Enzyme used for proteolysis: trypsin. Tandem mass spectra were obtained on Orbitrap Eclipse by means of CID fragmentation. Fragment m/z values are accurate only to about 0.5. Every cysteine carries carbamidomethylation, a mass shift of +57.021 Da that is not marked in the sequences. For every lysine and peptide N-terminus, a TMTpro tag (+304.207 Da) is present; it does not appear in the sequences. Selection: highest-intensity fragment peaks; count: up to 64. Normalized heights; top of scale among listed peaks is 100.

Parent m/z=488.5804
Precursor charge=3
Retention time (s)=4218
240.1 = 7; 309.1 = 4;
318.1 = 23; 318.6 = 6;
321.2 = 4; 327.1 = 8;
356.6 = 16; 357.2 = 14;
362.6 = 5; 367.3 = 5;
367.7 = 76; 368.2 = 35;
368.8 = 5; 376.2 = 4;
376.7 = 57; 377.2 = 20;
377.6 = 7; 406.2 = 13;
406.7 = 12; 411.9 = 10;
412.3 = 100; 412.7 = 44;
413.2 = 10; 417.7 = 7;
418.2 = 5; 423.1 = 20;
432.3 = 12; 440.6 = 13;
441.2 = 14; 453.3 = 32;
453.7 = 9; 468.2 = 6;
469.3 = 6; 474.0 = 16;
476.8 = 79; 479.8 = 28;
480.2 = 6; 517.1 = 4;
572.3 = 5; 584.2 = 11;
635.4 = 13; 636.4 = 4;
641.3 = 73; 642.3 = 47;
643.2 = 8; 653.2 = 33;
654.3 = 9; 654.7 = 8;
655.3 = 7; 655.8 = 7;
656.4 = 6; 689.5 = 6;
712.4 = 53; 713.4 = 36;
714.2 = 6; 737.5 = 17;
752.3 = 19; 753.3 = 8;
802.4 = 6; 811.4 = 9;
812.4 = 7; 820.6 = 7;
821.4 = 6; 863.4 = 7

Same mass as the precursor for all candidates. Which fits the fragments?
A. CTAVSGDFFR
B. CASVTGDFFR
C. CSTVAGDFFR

C; CSTVAGDFFR.

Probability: 99%
Explained peaks: y5^2 at 321.2 | y6^2 at 356.6 | y7^2 at 406.2 | b5^2 at 412.3 | b6^2 at 440.6 | y3 at 469.3 | y4 at 584.2 | b3-18 at 635.4 | b3-18+i at 636.4 | y5 at 641.3 | b3 at 653.2 | b3+i at 654.3 | y6 at 712.4 | b4 at 752.3 | b4+i at 753.3 | y7 at 811.4